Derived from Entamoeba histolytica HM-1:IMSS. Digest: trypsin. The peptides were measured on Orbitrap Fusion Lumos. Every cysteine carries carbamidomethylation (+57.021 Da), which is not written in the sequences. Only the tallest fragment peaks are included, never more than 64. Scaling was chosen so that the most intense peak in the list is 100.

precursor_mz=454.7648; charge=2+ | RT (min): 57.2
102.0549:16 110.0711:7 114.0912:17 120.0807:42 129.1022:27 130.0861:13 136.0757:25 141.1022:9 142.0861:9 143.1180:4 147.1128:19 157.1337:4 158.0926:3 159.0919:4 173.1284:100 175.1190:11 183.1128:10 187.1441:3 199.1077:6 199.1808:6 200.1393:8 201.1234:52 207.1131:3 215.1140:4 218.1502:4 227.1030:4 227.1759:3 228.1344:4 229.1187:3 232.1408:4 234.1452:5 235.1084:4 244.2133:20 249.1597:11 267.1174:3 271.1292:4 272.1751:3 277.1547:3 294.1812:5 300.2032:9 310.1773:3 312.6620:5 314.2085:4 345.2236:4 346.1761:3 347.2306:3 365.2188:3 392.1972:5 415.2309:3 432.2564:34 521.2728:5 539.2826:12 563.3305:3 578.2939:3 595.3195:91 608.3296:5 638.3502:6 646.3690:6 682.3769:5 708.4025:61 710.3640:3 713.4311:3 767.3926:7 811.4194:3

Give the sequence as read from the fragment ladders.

A neutral mass of 907.515 Da follows from the precursor at m/z 454.7648 with charge 2+.

Stepping through the y ions from the C-terminus, beginning from water plus a proton (19.018):
y1 175.1190: +156.1012 = R
y2 232.1408: +57.0218 = G
y3 345.2236: +113.0828 = L/I
y4 432.2564: +87.0328 = S
y5 595.3195: +163.0631 = Y
y6 708.4025: +113.0830 = L/I
How far from the last y ion to MH+? 200.12 = perhaps L/I + S, or T + V (order unknown)

b series, read from the N-terminus, beginning at a proton (1.007):
b2 201.1234: +200.1161 = perhaps L/I + S, or T + V (order unknown)
b3 314.2085: +113.0851 = L/I

Combined: <gap 200.1161>LYSLGR. These steps give only the mass of each gap. Read L as L or I.

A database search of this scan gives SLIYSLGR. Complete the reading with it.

SL weighs 200.116, for the gap of 200.1161.
Total: 907.513 Da calculated, 907.515 Da from the precursor.

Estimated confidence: very strong, 99%
Ion assignments: 173.1284 = a2+, 595.3195 = y5+, 708.4025 = y6+, 201.1234 = b2+, 432.2564 = y4+, 136.0757 = immonium Y, 175.1190 = y1+, 249.1597 = internal IY-CO, 183.1128 = b2-H2O+, 199.1808 = internal LI-CO, 345.2236 = y3+, 215.1140 = y2-NH3+, 232.1408 = y2+, 314.2085 = b3+, 415.2309 = y4-NH3+, 277.1547 = internal IY, 158.0926 = y1-NH3+, 578.2939 = y5-NH3+, 227.1759 = internal LI